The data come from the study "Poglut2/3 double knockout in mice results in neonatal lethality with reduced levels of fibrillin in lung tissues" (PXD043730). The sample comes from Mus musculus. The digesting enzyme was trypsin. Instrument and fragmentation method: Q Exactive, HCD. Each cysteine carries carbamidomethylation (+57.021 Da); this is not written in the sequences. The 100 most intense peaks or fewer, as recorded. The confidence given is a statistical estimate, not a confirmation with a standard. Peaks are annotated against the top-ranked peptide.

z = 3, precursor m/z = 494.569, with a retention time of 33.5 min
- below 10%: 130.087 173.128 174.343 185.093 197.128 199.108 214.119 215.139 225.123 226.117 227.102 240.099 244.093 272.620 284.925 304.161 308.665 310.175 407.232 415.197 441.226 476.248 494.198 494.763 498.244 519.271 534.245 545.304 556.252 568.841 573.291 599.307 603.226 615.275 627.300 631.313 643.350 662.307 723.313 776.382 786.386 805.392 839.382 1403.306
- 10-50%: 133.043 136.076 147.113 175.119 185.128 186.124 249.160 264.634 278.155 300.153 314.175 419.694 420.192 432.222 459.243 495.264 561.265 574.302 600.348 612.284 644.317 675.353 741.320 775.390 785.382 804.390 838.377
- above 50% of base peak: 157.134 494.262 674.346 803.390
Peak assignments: y1-NH3+ = 130.087, a1+ = 133.043, immonium Y = 136.076, y1+ = 147.113, y2+ = 278.155, y7++ = 419.694, y7++ iso1 = 420.192, b4-H2O+ = 441.226, b4+ = 459.243, y4+ = 498.244, b5-NH3+ = 556.252, b5+ = 573.291, y5+ = 612.284, b6-NH3+ = 627.300, b6+ = 644.317, y6-H2O+ = 723.313, y6+ = 741.320, y7+ = 838.377, y7+ iso1 = 839.382
Possible peptides:
1. CGKLNAPENGYMK, probability 99%
Modifications: only the fixed ones
Chemical formula: C62H100N18O20S2
Calculated mass: 1480.6803 Da
Taxon: Mus musculus
Stretches of unproven order: C1-L4, G10-Y11